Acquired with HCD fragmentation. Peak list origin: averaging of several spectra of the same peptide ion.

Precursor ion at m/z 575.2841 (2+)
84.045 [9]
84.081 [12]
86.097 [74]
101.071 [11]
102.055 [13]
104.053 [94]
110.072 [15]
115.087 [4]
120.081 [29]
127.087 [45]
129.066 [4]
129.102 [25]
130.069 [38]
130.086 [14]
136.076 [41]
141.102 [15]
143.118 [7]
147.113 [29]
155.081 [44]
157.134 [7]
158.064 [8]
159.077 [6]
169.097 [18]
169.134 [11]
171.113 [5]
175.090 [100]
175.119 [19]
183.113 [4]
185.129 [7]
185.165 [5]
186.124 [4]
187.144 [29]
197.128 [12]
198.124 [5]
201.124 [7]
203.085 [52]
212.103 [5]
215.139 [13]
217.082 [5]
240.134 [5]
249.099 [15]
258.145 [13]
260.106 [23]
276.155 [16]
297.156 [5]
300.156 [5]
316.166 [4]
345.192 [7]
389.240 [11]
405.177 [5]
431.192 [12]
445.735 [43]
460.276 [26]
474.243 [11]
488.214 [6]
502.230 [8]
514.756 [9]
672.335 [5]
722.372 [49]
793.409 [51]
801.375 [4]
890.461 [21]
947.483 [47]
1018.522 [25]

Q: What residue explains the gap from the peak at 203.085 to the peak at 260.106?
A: The observed gap, 57.021, agrees with the residue mass of glycine (G), 57.021.

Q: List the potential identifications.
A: MAGPAFDALEK (0.99)

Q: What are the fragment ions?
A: 84.045 -> imm E-H2O | 84.081 -> imm K-NH3 | 86.097 -> imm L/I | 101.071 -> int(AG-CO) | 102.055 -> imm E | 104.053 -> imm M | 120.081 -> imm F | 127.087 -> int(GP-CO) | 129.066 -> int(AG) | 129.102 -> y1-H2O | 130.086 -> y1-NH3 | 141.102 -> int(PA-CO) | 147.113 -> y1 | 155.081 -> int(GP) | 157.134 -> int(AL-CO) | 169.097 -> int(PA) | 175.090 -> a2 | 185.129 -> int(AL) | 203.085 -> b2 | 258.145 -> y2-H2O | 260.106 -> b3 | 276.155 -> y2 | 297.156 -> int(AGPA) | 300.156 -> int(DAL) | 316.166 -> int(PAF) | 389.240 -> y3 | 405.177 -> int(AFDA) | 431.192 -> int(PAFD) | 445.735 -> y8++ | 460.276 -> y4 | 474.243 -> y9++ | 502.230 -> int(PAFDA) | 722.372 -> y6 | 793.409 -> y7 | 890.461 -> y8 | 947.483 -> y9 | 1018.522 -> y10